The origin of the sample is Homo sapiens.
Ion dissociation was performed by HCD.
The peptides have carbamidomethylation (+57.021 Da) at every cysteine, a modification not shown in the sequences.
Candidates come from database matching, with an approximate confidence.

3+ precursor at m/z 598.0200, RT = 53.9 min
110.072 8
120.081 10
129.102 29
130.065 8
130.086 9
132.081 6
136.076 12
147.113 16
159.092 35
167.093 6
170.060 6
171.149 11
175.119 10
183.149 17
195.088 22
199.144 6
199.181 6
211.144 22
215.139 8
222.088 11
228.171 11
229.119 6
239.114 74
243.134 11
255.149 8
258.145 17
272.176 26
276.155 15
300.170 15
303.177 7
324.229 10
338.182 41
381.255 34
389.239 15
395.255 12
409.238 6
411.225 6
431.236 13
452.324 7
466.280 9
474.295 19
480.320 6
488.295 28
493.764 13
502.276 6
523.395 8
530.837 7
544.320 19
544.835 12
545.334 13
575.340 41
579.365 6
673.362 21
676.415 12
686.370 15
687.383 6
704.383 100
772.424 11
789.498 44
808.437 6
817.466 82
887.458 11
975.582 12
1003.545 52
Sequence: THVKPLIWIESVIEK (confidence 0.90)
PTMs: none
Backbone bonds with an ion: 11 of 14
Protein: AP-1 complex subunit mu-1 (AP1M1, Q9BXS5)
Residues: 271-285
Organism: Homo sapiens
Observed mass: 1791.038 Da
Order not shown by the fragments: T1-H2, P5-L6, S11-V12
Explained peaks: y6 = 704.383; y7 = 817.466; b2 = 239.114; y8 = 1003.545; b7 = 789.498; b3 = 338.182; y5 = 575.340; imm W = 159.092; y1-H2O = 129.102; b8++ = 488.295; internal IW-CO = 272.176; internal PL = 211.144; y2-H2O = 258.145; internal PL-CO = 183.149; y1 = 147.113; y3 = 389.239; y6-H2O = 686.370; internal IW = 300.170; y2 = 276.155; y8-NH3++ = 493.764; b9++ 13C = 545.334; b9++ = 544.835; b8 = 975.582; b7++ = 395.255; b6 = 676.415; internal IE = 243.134; internal VK = 228.171; internal PLI = 324.229; y1-NH3 = 130.086; b4 = 466.280; imm H = 110.072; internal IE-CO = 215.139; internal KPLI = 452.324; y7++ = 409.238; y8++ = 502.276